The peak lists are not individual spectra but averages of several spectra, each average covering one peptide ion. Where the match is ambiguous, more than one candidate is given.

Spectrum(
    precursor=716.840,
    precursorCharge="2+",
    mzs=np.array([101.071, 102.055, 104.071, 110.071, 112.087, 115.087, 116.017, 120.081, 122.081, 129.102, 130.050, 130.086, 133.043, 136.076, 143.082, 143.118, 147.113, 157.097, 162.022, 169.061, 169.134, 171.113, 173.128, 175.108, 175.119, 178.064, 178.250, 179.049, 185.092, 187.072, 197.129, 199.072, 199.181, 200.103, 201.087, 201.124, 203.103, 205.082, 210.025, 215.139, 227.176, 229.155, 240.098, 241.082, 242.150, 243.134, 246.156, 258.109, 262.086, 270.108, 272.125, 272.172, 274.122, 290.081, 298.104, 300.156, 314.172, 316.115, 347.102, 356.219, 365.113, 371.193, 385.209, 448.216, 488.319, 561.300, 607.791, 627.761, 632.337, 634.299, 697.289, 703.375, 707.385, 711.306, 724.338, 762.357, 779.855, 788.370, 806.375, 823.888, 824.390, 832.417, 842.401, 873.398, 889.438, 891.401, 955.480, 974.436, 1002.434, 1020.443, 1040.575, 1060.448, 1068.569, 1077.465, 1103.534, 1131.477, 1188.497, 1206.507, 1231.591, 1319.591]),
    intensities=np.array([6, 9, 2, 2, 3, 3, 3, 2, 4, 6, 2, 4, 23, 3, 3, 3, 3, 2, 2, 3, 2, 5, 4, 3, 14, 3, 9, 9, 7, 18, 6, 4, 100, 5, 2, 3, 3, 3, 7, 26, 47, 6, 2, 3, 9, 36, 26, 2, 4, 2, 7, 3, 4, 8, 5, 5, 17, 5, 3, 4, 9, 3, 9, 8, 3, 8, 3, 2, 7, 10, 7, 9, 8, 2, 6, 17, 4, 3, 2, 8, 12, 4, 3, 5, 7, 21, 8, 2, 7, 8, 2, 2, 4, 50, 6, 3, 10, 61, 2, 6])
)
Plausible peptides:
- LLEGEEQRLC(+57.02)EG (0.99)
Chemical formula: C58H97N17O23S | Matched intensity: 61% | Stretches of unproven order: E11-G12
Labelled peaks:
mz,ion
101.071,imm Q
102.055,imm E
112.087,imm R-NH3
133.043,imm C(cam)
187.072,y2-H2O
199.181,a2
205.082,y2
215.139,internal LE-CO
227.176,b2
240.098,internal EQ-H2O
243.134,internal LE
258.109,internal EQ
262.086,internal C(+57.02)E-CO
274.122,internal LC(+57.02)
290.081,internal C(+57.02)E
298.104,internal EGE-H2O
300.156,internal LEG
316.115,internal EGE
347.102,y3-H2O
356.219,b3
365.113,y3
634.299,y5
762.357,y6
873.398,y7-H2O
891.401,y7
955.480,b8
1002.434,y8-H2O
1020.443,y8
1040.575,a9
1060.448,y9-NH3
1068.569,b9
1077.465,y9
1188.497,y10-H2O
1206.507,y10
1319.591,y11

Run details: The sample originates from Homo sapiens. Peptides were fragmented with HCD.